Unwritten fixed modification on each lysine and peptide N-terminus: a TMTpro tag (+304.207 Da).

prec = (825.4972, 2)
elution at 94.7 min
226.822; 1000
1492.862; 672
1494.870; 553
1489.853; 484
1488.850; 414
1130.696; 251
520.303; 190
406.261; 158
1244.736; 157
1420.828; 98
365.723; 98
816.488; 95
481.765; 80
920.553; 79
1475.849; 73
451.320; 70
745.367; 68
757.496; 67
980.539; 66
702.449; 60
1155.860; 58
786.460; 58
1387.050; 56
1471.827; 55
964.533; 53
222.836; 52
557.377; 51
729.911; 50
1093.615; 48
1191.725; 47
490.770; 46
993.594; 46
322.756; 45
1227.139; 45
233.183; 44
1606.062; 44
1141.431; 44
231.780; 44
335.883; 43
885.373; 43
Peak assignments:
557.38  y5
757.50  y7 +SL
920.55  y8 +Y
1130.70  y10 +PL
1244.74  y11 +N
406.26  b1 +T
520.30  b2 +N
980.54  b6
1093.62  b7 +L
816.49  precursor-H2O++
Potential peptides:
#1 TNPLYSLLGVLR | near certain, 99%
Mods: only the fixed ones | Explained intensity: 20% | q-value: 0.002 | Organism: Bdellovibrio bacteriovorus | Measured neutral mass: 1648.980 Da

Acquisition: Organism(s): Bdellovibrio bacteriovorus HD100. Experimental condition: strain: HD100 and K-12 MG1655; material: cell pellet; genotype: wild type; medium: Ca/HEPES buffer. Peptides were produced with trypsin as the protease. The peptides were measured on Orbitrap Fusion Lumos.